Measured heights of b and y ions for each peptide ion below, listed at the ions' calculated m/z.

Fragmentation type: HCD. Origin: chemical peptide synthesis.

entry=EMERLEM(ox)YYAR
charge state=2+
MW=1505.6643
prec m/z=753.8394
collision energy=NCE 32
mass	Height	Annotation
175.119	999	y1
246.156	170	y2
261.090	140	b2
409.219	180	y3
468.202	50	b7^2+
481.226	20	y7^2+
546.234	160	b4
549.733	50	b8^2+
559.277	200	y8^2+
572.283	270	y4
659.318	40	b5
689.318	280	y10^2+
719.318	140	y5
788.361	300	b6
848.361	90	y6
935.396	130	b7
961.445	130	y7
1098.459	140	b8
1261.523	80	b9
1332.560	80	b10

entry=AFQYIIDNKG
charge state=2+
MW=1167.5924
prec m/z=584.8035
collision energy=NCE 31
mass	Height	Annotation
204.134	220	y2
219.113	769	b2
273.648	10	y5^2+
318.177	679	y3
330.190	60	y6^2+
347.171	929	b3
411.721	30	y7^2+
433.204	819	y4
510.235	330	b4
546.288	999	y5
547.287	170	b9^2+
549.285	20	y9^2+
623.319	80	b5
659.372	639	y6
822.436	869	y7
950.494	250	y8

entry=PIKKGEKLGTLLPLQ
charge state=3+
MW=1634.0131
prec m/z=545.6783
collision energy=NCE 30
mass	Height	Annotation
147.076	999	y1
211.144	190	b2
260.160	120	y2
339.239	40	b3
357.213	270	y3
467.334	20	b4
526.827	30	b10^2+
583.381	210	y5
639.911	919	b12^2+
688.437	350	b13^2+
744.979	509	b14^2+
781.493	20	b7
894.577	30	b8
1165.730	30	b11
1278.814	60	b12

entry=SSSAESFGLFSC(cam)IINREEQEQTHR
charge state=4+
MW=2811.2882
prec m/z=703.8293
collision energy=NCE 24
mass	Height	Annotation
175.071	626	b2
175.119	53	y1
207.116	120	y3^2+
262.103	93	b3
312.178	27	y2
333.140	93	b4
399.696	27	y6^2+
413.226	53	y3
462.183	146	b5
464.218	27	y7^2+
480.571	27	y11^3+
518.266	40	y12^3+
541.284	67	y4
549.215	53	b6
571.609	80	y13^3+
600.620	173	y14^3+
606.789	40	y9^2+
649.643	333	y15^3+
663.811	240	y10^2+
670.327	80	y5
687.337	133	y16^3+
696.284	13	b7
706.345	706	y17^3+
720.353	480	y11^2+
753.305	40	b8
755.367	533	y18^3+
776.895	266	y12^2+
784.378	999	y19^3+
798.385	53	y6
827.392	866	y20^3+
851.071	453	y21^3+
856.910	400	y13^2+
866.389	80	b9
880.082	879	y22^3+
900.426	879	y14^2+
909.093	80	y23^3+
927.428	27	y7
973.961	813	y15^2+
1030.503	146	y16^2+
1059.013	519	y17^2+
1132.547	120	y18^2+
1176.063	133	y19^2+
1240.585	27	y20^2+

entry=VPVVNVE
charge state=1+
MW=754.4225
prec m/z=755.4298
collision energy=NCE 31
mass	Height	Annotation
197.128	579	b2
247.129	170	y2
296.197	999	b3
361.172	50	y3
395.265	370	b4
460.240	120	y4
509.308	749	b5
608.377	320	b6
656.361	180	y6

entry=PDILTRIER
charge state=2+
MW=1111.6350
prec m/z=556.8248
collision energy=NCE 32
mass	Height	Annotation
175.119	220	y1
213.087	150	b2
304.162	10	y2
326.171	80	b3
394.243	20	y6^2+
417.246	20	y3
439.255	10	b4
450.785	999	y7^2+
508.298	40	y8^2+
674.394	20	y5
696.404	20	b6
938.531	100	b8

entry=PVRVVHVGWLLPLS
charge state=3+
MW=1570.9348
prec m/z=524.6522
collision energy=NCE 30
mass	Height	Annotation
106.050	100	y1
219.134	30	y2
316.187	190	y3
344.716	30	b6^2+
394.250	20	b7^2+
422.761	90	b8^2+
515.801	420	b9^2+
551.366	20	b5
572.343	999	b10^2+
628.885	779	b11^2+
677.411	50	b12^2+
688.425	40	b6
733.953	30	b13^2+
787.494	20	b7
844.515	20	b8
1143.679	10	b10

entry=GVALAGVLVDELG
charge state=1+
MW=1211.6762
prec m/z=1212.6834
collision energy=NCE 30
mass	Height	Annotation
157.097	60	b2
189.123	40	y2
228.134	430	b3
341.218	559	b4
412.255	589	b5
469.277	729	b6
532.261	40	y5
568.345	999	b7
645.345	40	y6
681.429	769	b8
780.498	170	b9
895.525	80	b10
1024.567	110	b11